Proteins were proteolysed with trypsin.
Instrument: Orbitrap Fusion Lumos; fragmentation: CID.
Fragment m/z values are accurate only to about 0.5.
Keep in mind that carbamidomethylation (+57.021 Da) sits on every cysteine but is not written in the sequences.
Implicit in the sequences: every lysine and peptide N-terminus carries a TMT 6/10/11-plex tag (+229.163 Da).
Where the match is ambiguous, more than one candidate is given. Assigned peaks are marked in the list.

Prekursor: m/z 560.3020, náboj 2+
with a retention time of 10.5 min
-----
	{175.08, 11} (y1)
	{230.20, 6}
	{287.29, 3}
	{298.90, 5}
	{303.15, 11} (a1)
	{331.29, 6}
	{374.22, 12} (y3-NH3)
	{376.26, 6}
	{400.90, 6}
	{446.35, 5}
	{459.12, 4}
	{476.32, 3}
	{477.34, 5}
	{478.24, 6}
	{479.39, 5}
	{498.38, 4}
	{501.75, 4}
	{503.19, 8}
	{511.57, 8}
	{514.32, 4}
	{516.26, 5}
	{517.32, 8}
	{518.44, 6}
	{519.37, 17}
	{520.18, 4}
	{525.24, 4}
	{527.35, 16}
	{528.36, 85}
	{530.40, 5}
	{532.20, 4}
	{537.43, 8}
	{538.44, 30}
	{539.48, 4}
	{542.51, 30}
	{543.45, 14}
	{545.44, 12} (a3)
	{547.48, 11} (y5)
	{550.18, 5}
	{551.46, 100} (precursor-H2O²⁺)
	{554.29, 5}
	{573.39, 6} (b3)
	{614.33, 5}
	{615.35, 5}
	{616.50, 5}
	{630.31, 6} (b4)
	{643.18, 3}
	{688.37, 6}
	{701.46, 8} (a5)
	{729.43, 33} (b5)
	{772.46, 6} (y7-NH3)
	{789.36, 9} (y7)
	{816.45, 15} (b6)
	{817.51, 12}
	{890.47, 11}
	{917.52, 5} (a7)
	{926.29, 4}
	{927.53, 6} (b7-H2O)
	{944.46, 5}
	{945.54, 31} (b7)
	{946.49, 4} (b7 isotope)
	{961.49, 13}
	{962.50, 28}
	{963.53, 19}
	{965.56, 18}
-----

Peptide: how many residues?
A total of 8 residues.

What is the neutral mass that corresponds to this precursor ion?
Neutral mass = 2 × (m/z − 1.00728) = 1118.589 Da.

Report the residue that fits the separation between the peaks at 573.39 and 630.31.
The separation is 56.92, consistent with glycine (G) at residue mass 57.02.

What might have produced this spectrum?
TQNGVSER
Confidence: near certain, 99%

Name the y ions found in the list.
y1, y5 and y7.

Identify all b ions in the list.
b3, b4, b5, b6 and b7.